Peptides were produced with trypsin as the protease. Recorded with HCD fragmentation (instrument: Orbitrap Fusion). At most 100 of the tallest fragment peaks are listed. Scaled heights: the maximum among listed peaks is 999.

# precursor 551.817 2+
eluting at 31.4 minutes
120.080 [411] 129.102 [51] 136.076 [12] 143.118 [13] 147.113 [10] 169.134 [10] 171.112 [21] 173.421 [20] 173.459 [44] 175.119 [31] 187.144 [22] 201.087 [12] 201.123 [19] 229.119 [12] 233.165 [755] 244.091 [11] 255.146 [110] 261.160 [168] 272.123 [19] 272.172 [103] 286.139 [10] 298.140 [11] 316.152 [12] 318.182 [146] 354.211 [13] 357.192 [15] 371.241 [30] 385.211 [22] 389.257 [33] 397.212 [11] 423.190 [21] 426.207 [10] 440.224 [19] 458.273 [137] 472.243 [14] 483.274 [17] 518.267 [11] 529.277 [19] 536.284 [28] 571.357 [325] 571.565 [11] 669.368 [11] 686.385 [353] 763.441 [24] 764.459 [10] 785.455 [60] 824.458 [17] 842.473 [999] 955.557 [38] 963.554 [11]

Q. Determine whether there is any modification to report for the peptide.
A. None.

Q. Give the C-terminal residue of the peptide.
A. Arginine, symbol R.

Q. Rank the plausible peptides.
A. FIGVDISVPR
ID confidence: very high, 99%
Alternatives: none

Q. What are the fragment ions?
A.
  120.08 imm. F
  143.12 internal-IG-CO
  171.11 internal-IG
  175.12 y(1)
  201.12 internal-IS
  229.12 internal-DI
  233.17 a(2)
  255.15 y(2)-NH3
  261.16 b(2)
  272.12 internal-GVD
  272.17 y(2)
  298.14 internal-DIS-H2O
  316.15 internal-DIS
  318.18 b(3)
  354.21 y(3)-NH3
  371.24 y(3)
  385.21 internal-IGVD
  458.27 y(4)
  571.36 y(5)
  686.39 y(6)
  785.46 y(7)
  824.46 y(8)-H2O
  842.47 y(8)
  955.56 y(9)

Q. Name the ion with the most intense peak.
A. Identity of m/z 842.473: y(8) - the last 8 residues (GVDISVPR), charge 1+.

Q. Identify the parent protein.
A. UDP-N-acetylglucosamine--N-acetylmuramyl-(pentapeptide) pyrophosphoryl-undecaprenol N-acetylglucosamine transferase (murG, Q8R5N5), residues 56 to 65.